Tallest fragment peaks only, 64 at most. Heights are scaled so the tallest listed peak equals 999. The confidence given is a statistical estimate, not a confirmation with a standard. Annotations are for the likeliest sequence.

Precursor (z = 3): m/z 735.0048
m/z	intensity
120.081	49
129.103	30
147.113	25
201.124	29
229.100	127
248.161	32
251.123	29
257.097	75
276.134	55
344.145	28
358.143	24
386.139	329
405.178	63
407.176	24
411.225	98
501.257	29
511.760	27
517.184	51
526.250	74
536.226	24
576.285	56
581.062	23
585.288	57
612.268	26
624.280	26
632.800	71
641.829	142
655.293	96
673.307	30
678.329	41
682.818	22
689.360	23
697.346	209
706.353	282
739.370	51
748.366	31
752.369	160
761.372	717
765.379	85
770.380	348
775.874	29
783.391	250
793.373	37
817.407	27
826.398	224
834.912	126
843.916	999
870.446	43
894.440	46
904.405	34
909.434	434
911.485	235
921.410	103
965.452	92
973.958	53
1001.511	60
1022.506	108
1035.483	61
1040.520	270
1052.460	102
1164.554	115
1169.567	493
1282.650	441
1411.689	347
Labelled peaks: 120.081 is immonium F, 129.103 is y1-H2O, 147.113 is y1, 229.100 is a2, 248.161 is y2, 257.097 is b2, 276.134 is int. FQ, 358.143 is a3, 386.139 is b3, 405.178 is int. FQE, 407.176 is int. MFQ, 411.225 is y3, 511.760 is y8-H2O++, 517.184 is b4, 526.250 is y4, 576.285 is y9-H2O++, 585.288 is y9++, 641.829 is y10++, 655.293 is y5, 697.346 is y11-H2O++, 706.353 is y11++, 761.372 is y12-H2O++, 765.379 is y6-H2O, 770.380 is y12++, 783.391 is y6, 834.912 is y13-H2O++, 843.916 is y13++, 909.434 is y14++, 911.485 is y7, 965.452 is y15-NH3++, 973.958 is y15++, 1022.506 is y8-H2O, 1040.520 is y8, 1169.567 is y9, 1282.650 is y10, 1411.689 is y11
Peptide call: C(pyrocam)LEMFQELEEKKEDYTK, 75% / none of these, 25%
Precursor neutral mass: 2201.993 Da

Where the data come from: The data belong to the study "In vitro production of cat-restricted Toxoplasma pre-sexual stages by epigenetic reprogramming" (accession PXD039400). Species listed for the study: Homo sapiens and Toxoplasma gondii RH. Sample conditions: strain: RH AP2XII-1 mAID / AP2XI-2 mAID; material: infected human foreskin fibroblast cells; genotype: AP2XII-1 and AP2XI-2 conditional double knockdown (auxin-inducible degron); treatment: indole-3-acetic acid (AP2 depletion); time: 48 h; medium: DMEM with 10% fetal bovine serum. Cleavage enzyme: trypsin. MS/MS acquired on Q Exactive HF.